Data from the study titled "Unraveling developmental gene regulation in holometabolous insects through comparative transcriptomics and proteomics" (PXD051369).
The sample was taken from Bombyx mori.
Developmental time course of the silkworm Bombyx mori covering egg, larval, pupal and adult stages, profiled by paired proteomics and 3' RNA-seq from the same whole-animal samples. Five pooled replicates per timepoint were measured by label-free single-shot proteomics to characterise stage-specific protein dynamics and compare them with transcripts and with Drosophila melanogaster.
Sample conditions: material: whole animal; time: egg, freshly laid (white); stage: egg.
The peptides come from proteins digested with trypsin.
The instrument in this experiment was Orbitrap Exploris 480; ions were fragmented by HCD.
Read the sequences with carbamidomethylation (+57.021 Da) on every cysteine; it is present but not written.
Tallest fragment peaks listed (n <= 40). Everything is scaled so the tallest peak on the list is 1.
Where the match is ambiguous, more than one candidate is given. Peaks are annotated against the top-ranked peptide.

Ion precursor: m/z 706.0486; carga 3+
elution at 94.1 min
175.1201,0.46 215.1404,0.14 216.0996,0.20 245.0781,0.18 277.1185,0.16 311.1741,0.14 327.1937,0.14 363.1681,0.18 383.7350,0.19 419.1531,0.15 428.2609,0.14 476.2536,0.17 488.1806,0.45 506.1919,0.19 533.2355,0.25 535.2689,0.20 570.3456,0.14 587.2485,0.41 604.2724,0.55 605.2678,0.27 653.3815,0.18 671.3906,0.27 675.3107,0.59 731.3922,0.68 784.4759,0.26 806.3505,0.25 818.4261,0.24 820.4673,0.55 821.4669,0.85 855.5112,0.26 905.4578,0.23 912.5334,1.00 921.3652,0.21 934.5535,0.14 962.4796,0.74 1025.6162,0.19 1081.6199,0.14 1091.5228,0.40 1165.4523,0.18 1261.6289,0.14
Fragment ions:
175.1201: y1 +R
535.2689: y4 +LCS
731.3922: y6 +PV
818.4261: y7 +S
905.4578: y8 +S
962.4796: y9 +G
1091.5228: y10 +E
1261.6289: y12 +GL
570.3456: b6
671.3906: b7 +T
784.4759: b8 +L
855.5112: b9 +A
428.2609: b9^2
912.5334: b10 +G
1025.6162: b11 +L
653.3815: b7-18
327.1937: b7-18^2
383.7350: b8-18^2
215.1404: int. TL
Best hit: RGGVTVTLAGLEGSSPVLCSR
ID confidence: almost certain, 99%
Share of listed intensity explained: 49%
Backbone bonds with an ion: 12 of 20
From protein: DJ-1/PfpI domain-containing protein (100422789, A0A8R2GA95)
Location: 57-77